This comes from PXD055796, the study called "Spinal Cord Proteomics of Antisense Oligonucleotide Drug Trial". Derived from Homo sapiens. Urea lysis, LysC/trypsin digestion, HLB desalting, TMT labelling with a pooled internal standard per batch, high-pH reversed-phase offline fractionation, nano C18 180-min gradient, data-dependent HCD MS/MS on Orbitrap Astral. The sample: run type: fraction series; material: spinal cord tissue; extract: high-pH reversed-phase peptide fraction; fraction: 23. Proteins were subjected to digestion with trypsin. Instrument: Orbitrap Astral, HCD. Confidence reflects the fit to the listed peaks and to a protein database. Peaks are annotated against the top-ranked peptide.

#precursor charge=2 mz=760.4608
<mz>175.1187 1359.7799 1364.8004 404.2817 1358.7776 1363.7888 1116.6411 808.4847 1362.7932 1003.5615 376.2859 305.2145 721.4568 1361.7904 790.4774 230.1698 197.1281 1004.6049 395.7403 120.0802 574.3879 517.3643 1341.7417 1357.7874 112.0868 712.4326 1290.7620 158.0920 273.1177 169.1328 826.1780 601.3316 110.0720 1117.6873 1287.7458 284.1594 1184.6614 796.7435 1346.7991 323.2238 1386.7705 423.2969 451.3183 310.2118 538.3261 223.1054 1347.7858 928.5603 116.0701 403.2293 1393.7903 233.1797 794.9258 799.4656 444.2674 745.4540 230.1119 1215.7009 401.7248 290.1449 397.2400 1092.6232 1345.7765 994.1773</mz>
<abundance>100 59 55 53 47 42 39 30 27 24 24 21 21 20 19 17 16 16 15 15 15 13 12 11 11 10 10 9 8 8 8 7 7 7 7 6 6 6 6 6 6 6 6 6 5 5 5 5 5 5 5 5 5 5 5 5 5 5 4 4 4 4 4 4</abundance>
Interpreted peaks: y1 +R at 175.1187, y2 +D at 290.1449, y3 +I at 403.2293, y6 +PVI at 712.4326, y7 +S at 799.4656, y9 +GF at 1003.5615, y10 +L at 1116.6411, b1 +[+304.2071]-V at 404.2817, b2 +L at 517.3643, b3 +G at 574.3879, b4 +F at 721.4568, b5 +S at 808.4847, b7 +PV at 1004.6049, b8 +I at 1117.6873, y1-NH3 at 158.0920, y2-NH3 at 273.1177, b5-H2O at 790.4774, a1 at 376.2859, int. PV-CO at 169.1328, int. PV at 197.1281, int. SPV at 284.1594, int. PVI at 310.2118, int. PVII at 423.2969, int. PVIID at 538.3261, R-NH3 immonium at 112.0868, F immonium at 120.0802, intact tag at 305.2145
Top hit: [+304.2071]-VLGFSPVIIDR, confident, 99%
Modifications: a TMTpro tag on the N-terminus | Calculated monoisotopic mass: 1518.9095 Da | Precursor mass error: -1.6 ppm | Explained intensity: 52% | Bonds covered: 9 of 10 | Precursor neutral mass: 1518.907 Da | Residues whose order the peaks leave open: P6-V7